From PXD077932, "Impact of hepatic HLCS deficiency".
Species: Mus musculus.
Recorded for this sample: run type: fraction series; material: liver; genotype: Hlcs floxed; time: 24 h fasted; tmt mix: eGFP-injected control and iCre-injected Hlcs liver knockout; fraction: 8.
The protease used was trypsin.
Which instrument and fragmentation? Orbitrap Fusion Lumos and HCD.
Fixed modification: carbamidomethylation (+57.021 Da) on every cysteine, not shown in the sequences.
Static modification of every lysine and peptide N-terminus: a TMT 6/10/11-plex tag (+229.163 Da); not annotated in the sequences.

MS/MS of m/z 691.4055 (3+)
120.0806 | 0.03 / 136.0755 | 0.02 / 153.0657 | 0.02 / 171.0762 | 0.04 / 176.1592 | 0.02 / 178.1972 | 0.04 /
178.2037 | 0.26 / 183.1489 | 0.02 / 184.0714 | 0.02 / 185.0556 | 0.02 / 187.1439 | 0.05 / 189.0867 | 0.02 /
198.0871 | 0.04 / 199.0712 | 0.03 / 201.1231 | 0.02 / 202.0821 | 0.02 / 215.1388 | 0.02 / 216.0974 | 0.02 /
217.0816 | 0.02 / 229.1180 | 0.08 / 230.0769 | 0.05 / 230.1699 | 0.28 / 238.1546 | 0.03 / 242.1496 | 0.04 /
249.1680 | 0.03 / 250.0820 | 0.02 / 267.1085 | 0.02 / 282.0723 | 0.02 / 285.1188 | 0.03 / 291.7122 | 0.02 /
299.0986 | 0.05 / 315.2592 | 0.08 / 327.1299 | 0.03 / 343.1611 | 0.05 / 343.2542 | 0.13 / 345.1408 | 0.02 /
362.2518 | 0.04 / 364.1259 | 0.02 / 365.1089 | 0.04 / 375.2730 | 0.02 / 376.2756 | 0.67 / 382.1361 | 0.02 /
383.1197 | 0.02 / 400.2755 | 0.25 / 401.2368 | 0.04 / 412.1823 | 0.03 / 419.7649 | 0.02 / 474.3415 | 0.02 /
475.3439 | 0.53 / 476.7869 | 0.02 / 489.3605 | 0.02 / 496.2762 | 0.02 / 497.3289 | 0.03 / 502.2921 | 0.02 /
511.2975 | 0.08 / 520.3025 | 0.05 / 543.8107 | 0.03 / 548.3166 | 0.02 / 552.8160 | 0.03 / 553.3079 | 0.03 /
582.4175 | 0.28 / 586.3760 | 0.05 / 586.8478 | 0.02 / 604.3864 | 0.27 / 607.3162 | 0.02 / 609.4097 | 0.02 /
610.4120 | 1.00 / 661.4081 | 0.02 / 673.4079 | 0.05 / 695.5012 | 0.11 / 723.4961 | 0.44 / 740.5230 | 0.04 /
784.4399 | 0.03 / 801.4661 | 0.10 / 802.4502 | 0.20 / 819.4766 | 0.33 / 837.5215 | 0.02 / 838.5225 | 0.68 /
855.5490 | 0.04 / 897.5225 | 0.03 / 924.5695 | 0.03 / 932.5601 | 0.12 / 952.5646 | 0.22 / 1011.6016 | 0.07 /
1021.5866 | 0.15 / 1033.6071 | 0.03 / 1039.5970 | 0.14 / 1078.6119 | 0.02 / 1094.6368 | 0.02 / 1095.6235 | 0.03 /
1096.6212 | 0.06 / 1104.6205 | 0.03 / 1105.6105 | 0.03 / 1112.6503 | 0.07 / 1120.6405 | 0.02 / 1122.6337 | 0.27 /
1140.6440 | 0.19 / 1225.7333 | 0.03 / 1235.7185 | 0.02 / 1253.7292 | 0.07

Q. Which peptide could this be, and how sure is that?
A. IGPILDNSTLQSEVK
Reliability: secure, 99%
Could also be: none

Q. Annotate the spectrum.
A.
| m/z | ion |
|---|---|
| 610.4120 | b4 |
| 838.5225 | b6 |
| 376.2756 | y1 |
| 475.3439 | y2 |
| 723.4961 | b5 |
| 819.4766 | y5 |
| 230.1699 | intact tag |
| 582.4175 | a4 |
| 604.3864 | y3 |
| 1122.6337 | b9-H2O |
| 400.2755 | b2 |
| 952.5646 | b7 |
| 802.4502 | y5-NH3 |
| 1140.6440 | b9 |
| 1021.5866 | b8-H2O |
| 1039.5970 | b8 |
| 343.2542 | b1 |
| 932.5601 | y6 |
| 695.5012 | a5 |
| 801.4661 | y5-H2O |
| 229.1180 | internal-LD |
| 315.2592 | a1 |
| 1112.6503 | a9 |
| 1011.6016 | a8 |
| 1253.7292 | b10 |
| 673.4079 | y4-H2O |
| 230.0769 | internal-DN |
| 187.1439 | internal-TL-CO |
| 586.3760 | y3-H2O |
| 343.1611 | internal-LDN |
| 401.2368 | y5-H2O 2+ |
| 242.1496 | internal-LQ |
| 171.0762 | internal-ST-H2O |
| 198.0871 | internal-QS-H2O |
| 924.5695 | a7 |
| 1033.6071 | y7 |
| 199.0712 | internal-SE-H2O |
| 497.3289 | b3 |
| 1225.7333 | a10 |
| 327.1299 | internal-QSE-H2O |
| 1235.7185 | b10-H2O |
| 217.0816 | internal-SE |
| 202.0821 | internal-NS |
| 184.0714 | internal-NS-H2O |
| 201.1231 | internal-LD-CO |
| 345.1408 | internal-QSE |
| 215.1388 | internal-TL |
| 189.0867 | internal-ST |
| 216.0974 | internal-QS |
| 1120.6405 | y8 |

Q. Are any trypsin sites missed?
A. Count: 0.

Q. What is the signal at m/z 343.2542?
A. At m/z 343.2542 the ion is b1, which denotes the first residue (I), charge 1+.